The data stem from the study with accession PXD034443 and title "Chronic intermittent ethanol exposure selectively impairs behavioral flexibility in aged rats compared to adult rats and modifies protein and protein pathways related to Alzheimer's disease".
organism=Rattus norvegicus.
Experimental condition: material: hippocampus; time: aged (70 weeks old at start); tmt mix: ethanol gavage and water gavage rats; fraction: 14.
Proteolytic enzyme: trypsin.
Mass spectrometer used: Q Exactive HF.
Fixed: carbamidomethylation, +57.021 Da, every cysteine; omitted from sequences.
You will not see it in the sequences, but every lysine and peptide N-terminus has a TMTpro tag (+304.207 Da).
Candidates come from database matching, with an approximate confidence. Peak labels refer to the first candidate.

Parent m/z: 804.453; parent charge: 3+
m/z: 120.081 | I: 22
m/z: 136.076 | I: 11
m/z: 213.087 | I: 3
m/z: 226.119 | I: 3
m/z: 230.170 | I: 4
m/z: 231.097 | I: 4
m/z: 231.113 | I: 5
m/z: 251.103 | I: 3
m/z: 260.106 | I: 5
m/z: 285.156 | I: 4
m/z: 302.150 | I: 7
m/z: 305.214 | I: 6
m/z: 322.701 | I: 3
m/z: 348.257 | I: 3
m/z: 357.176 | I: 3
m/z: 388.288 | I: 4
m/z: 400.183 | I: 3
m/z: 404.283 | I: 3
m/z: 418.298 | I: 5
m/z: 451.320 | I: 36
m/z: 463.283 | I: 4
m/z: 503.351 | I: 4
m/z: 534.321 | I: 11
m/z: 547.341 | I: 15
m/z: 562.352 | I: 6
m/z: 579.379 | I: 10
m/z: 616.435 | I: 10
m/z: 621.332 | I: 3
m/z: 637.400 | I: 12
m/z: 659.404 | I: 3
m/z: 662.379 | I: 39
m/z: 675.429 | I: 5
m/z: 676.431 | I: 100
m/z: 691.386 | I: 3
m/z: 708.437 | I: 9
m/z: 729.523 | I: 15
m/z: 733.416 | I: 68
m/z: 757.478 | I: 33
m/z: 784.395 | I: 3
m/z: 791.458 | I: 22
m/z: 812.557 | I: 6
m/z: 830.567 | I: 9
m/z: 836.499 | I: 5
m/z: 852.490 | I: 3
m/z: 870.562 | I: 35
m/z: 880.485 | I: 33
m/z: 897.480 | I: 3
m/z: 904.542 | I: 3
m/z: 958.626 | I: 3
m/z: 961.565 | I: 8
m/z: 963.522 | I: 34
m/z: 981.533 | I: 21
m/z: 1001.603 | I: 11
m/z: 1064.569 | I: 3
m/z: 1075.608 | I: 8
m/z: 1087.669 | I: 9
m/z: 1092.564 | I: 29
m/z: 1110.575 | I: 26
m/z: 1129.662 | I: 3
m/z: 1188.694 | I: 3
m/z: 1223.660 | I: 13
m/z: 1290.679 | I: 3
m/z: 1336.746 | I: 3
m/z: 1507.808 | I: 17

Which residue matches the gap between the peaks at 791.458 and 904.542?
The residue mass of leucine or isoleucine (L/I) is 113.084, which matches the gap of 113.084.

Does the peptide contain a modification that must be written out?
No modifications to list.

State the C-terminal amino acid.
Lysine [K].

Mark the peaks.
120.081 [imm(F)] | 213.087 [int(DP)] | 226.119 [int(PQ)] | 231.097 [int(TE)] | 285.156 [int(LNG)] | 305.214 [intact tag] | 400.183 [int(NGLD)] | 451.320 [y_1+] | 463.283 [b_2+] | 534.321 [b_3+] | 562.352 [y_2-NH3+] | 579.379 [y_2+] | 659.404 [y_3-NH3+] | 662.379 [b_4+] | 676.431 [y_3+] | 733.416 [b_5+] | 791.458 [y_4+] | 852.490 [a_6+] | 880.485 [b_6+] | 904.542 [y_5+] | 961.565 [y_6+] | 963.522 [b_7-H2O+] | 981.533 [b_7+] | 1075.608 [y_7+] | 1092.564 [b_8-H2O+] | 1110.575 [b_8+] | 1188.694 [y_8+] | 1223.660 [b_9+] | 1336.746 [b_10+] | 1507.808 [b_12+]

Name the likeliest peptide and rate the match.
SAAQAFTELLNGLDPQK
P(correct): 99%

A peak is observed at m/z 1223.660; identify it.
m/z 1223.660 corresponds to b_9+, i.e. the first 9 residues (SAAQAFTEL), charge 1+.

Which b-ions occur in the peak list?
b2, b3, b4, b5, b6, b7, b8, b9, b10 and b12.

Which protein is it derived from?
E3 ubiquitin-protein ligase TTC3 (Ttc3, D3ZSP7), residues 528 to 544 (not unique: other genes encoding it, 1).

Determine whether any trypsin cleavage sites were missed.
None.